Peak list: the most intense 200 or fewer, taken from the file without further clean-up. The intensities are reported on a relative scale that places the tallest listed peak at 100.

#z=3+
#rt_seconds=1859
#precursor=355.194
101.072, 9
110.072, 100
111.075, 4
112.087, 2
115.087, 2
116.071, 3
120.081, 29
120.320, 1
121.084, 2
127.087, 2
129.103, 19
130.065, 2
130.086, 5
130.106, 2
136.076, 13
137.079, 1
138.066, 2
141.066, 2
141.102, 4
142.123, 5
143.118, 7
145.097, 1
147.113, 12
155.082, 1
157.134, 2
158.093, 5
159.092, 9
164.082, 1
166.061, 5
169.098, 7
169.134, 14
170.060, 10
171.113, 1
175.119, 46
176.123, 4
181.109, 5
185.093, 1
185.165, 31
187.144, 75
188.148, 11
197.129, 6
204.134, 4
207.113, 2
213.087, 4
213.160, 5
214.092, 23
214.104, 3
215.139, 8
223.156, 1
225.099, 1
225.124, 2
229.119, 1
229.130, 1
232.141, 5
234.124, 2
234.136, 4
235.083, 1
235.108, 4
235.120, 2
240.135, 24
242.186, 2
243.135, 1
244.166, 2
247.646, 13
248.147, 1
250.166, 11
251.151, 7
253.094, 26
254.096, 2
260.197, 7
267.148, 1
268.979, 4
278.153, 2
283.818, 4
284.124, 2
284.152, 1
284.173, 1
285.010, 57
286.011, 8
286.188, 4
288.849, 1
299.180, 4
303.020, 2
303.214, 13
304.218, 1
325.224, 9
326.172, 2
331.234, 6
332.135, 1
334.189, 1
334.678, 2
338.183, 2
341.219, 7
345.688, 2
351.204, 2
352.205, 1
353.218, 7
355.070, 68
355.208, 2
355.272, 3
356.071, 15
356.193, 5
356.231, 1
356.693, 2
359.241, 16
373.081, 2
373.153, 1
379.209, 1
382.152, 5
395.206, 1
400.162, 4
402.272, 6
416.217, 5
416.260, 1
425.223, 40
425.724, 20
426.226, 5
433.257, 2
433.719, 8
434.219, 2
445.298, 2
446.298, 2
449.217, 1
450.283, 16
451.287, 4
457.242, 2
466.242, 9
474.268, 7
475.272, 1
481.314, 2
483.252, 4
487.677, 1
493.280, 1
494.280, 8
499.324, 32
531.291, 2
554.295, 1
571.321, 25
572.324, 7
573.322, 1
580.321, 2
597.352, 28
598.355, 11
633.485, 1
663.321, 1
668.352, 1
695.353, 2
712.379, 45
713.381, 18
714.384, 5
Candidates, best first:
1. TIHDFFKR | secure, 99%
Modified residues: none | Chemical formula: C50H74N14O12 | Matched intensity: 46% | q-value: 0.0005 | Organism: Homo sapiens | Observed mass: 1062.560 Da
Fragment ions:
- y1+, 175.119
- y2+, 303.214
- y3+, 450.283
- y4+, 597.352
- y4++, 299.180
- y5+, 712.379
- y6++, 425.223
- y6+++, 283.818
- b2+, 215.139
- y1-NH3+, 158.093
- y2-NH3+, 286.188
- y3-NH3+, 433.257
- y4-NH3+, 580.321
- y5-NH3+, 695.353
- y6-H2O++, 416.217
- b2-H2O+, 197.129
- b3-H2O+, 334.189
- b4-H2O+, 449.217
- a2+, 187.144
- internal IH-CO, 223.156
- internal HD-CO, 225.099
- internal IH, 251.151
- internal HD, 253.094
- internal HDF, 400.162
- immonium H, 110.072
- immonium R-NH3, 112.087
- immonium F, 120.081
- immonium H isotope, 111.075
- immonium F isotope, 121.084
- y1+ isotope, 176.123
- a2+ isotope, 188.148
- internal HD isotope, 254.096
- y6+++ isotope, 284.152
- y2+ isotope, 304.218
- y6++ isotope, 425.724
- y6++ 2nd isotope, 426.226
- y3+ isotope, 451.287
- y4+ isotope, 598.355
- y5+ isotope, 713.381
- y5+ 2nd isotope, 714.384

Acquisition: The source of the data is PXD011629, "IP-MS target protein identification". Recorded for this sample: material: SDS-PAGE gel band of immunoprecipitate; treatment: immunoprecipitation with monoclonal antibody; extract: antibody pull-down, in-gel digest. The protein sample was treated with trypsin for digestion. Fragmentation technique: HCD.